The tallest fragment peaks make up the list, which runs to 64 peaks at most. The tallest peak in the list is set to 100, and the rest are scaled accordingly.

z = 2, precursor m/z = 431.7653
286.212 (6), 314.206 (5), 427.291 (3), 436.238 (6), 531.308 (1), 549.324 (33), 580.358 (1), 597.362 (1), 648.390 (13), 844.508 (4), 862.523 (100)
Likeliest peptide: K(hib)VISTTK (medium, 80%); alternatively K(hib)VLSTTK (very low, 10%)
These differ only by I and L, which have the same mass.
Measured neutral mass: 861.516 Da
Fragment matches for the leading candidate: a2+ = 286.212, b2+ = 314.206, b3+ = 427.291, y4+ = 436.238, y5-H2O+ = 531.308, y5+ = 549.324, b5-H2O+ = 597.362, y6+ = 648.390, precursor+ = 862.523

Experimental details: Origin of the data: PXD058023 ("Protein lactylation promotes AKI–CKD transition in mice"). This sample is of Mus musculus origin. Experimental condition: material: kidney. Proteolysis was carried out with trypsin. The mass spectrometer was timsTOF Pro. Charge deconvolution was applied to those fragments whose charge was readable.